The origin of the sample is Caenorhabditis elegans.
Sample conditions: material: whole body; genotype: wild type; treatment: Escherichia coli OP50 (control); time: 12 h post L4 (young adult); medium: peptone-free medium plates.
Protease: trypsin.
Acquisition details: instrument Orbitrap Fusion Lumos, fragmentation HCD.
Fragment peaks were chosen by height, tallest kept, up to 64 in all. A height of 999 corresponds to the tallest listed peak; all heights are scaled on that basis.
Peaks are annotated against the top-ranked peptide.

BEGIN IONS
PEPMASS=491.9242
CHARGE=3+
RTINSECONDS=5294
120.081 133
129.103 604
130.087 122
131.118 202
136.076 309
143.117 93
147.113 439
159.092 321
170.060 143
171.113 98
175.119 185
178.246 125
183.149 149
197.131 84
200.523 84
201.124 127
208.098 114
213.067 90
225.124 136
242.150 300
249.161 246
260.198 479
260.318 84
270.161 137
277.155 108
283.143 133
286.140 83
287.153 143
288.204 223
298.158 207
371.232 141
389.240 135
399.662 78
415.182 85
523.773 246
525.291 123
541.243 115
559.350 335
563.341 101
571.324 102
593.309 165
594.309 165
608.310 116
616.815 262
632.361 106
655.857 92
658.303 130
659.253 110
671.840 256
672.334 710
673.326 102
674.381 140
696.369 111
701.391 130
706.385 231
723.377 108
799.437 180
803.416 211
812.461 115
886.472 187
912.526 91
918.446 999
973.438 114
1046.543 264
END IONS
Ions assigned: 147.113 y1+; 260.198 y2+; 389.240 y3+; 559.350 y5+; 674.381 y6+; 803.416 y7+; 918.446 y8+; 1046.543 y9+; 523.773 y9++; 616.815 y10++; 242.150 b2+; 129.103 y1-H2O+; 130.087 y1-NH3+; 371.232 y3-H2O+; 608.310 y10-NH3++; 671.840 y11-H2O++; 672.334 y11-NH3++; 225.124 b2-NH3+; 143.117 int(GL-CO); 171.113 int(GL); 286.140 int(DGL); 415.182 int(EDGL); 159.092 imm. W
Peptide: LQWKDEDGLEIK, probability 0.99
Chemical formula: C66H104N16O22
Theoretical neutral mass: 1472.7511 Da
Intensity explained: 54%
Bonds covered: 9 of 11
Neutral mass: 1472.751 Da
Residues whose order the peaks leave open: L1-Q2, G8-L9